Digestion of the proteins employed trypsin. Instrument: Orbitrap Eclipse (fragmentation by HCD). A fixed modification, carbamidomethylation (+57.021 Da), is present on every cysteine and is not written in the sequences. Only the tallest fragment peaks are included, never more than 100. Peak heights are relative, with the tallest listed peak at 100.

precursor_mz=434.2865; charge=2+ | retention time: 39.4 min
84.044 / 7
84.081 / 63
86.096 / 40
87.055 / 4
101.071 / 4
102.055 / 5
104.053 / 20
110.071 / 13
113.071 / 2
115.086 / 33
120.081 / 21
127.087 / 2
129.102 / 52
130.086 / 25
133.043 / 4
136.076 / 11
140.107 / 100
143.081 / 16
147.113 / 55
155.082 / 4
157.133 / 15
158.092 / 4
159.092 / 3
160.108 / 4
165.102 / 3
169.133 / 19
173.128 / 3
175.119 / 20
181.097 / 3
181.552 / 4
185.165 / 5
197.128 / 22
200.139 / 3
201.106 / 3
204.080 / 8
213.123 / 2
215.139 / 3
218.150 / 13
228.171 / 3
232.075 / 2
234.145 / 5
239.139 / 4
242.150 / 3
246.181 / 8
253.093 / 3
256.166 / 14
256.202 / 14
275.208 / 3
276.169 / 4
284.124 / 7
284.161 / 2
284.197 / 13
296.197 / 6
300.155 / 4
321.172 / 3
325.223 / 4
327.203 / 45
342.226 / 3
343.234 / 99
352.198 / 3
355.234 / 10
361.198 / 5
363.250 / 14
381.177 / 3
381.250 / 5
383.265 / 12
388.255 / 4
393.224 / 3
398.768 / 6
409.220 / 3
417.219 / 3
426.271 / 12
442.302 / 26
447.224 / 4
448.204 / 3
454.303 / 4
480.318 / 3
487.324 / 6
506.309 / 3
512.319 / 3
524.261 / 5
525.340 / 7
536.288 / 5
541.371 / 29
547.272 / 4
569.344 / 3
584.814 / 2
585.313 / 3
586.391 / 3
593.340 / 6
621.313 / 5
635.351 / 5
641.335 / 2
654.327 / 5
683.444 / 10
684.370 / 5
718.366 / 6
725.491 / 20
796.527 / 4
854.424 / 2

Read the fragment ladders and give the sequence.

In neutral form, the 2+ precursor at m/z 434.2865 has a mass of 866.558 Da.

The y series goes from the C-terminus, and its starting value is water plus a proton (19.018):
y1 147.113: +128.095 = K
y2 246.181: +99.068 = V
y3 343.234: +97.053 = P
y4 442.302: +99.068 = V
y5 541.371: +99.069 = V
y(n) 725.491: +184.120 = a gap that could be A + L/I
y(n) 796.527: +71.036 = A
Between the last y ion and the whole peptide (MH+): 71.04 = A

b-ion series, N-terminus onward, starting at 1.007 (a proton):
b2 143.081: +142.074 = possibly A + A
b(n) 327.203: +184.122 = a gap that could be A + L/I
b(n) 426.271: +99.068 = V
b(n) 525.340: +99.069 = V
Interval from the last b ion to the full peptide (MH+ less H2O): 324.22 = an open gap

The steps fix AA<184.122>VVPVK, where a mass stands for residues that they leave open.

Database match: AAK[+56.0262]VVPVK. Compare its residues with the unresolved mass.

K[+56.0262] accounts for the 184.122 gap (calc. 184.121).
Peptide mass: 866.559 Da (calculated).

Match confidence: 90%
Fragment ions: 147.113 = y1+; 246.181 = y2+; 343.234 = y3+; 442.302 = y4+; 541.371 = y5+; 725.491 = y6+; 363.250 = y6++; 796.527 = y7+; 398.768 = y7++; 143.081 = b2+; 327.203 = b3+; 426.271 = b4+; 525.340 = b5+; 129.102 = y1-H2O+; 130.086 = y1-NH3+; 228.171 = y2-H2O+; 325.223 = y3-H2O+; 115.086 = a2+; 296.197 = internal VVP; 355.234 = internal AK[+56.0262]V; 383.265 = internal K[+56.0262]VV; 454.303 = internal AK[+56.0262]VV; 480.318 = internal K[+56.0262]VVP; 84.081 = Imm-K-NH3